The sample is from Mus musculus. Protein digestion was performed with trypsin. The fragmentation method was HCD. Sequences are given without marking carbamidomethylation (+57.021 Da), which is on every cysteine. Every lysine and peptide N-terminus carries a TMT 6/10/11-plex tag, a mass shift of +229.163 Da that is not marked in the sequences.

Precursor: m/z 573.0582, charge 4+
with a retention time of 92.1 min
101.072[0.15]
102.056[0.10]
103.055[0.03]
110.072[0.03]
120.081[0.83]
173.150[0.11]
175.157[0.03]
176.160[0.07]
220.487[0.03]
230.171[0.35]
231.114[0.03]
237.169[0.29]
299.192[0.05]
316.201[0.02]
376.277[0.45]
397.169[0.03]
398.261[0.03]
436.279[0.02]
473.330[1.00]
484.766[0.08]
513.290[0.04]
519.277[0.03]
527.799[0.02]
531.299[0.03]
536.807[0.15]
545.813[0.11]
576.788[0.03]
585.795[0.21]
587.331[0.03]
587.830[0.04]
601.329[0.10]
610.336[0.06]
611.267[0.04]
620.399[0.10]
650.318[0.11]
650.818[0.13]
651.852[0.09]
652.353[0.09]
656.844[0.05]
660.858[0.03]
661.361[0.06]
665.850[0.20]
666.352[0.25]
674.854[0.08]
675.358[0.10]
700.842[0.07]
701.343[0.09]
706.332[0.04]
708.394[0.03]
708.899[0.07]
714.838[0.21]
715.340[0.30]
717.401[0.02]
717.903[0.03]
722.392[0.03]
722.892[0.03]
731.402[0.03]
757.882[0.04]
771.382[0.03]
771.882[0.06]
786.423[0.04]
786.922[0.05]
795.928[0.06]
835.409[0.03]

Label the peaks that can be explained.
y1 376.277
y2 473.330
y2++ 237.169
y3 620.399
b1 397.169
b3 611.267
b4++ 484.766
b6++ 585.795
b7++ 650.318
b8++ 714.838
b9++ 771.382
b10++ 835.409
b2-H3PO4 398.261
b3-H3PO4 513.290
b5-H2O++ 519.277
b6-H3PO4++ 536.807
b6-H2O++ 576.788
b7-H3PO4++ 601.329
b8-H3PO4++ 665.850
b8-NH3++ 706.332
b9-H3PO4++ 722.392
b10-H3PO4++ 786.423
immonium Q 101.072
immonium E 102.056
immonium F 120.081
intact tag 230.171
b7++ 13C 650.818
b8-H3PO4++ 13C 666.352
b8++ 13C 715.340
b9-H3PO4++ 13C 722.892
b10-H3PO4++ 13C 786.922

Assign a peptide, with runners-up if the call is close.
S[Phospho]VDKSDEELQFPK
Posterior probability: 99%

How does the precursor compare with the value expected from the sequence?
Using the theoretical m/z of 573.0550, one obtains an error of +5.5 ppm.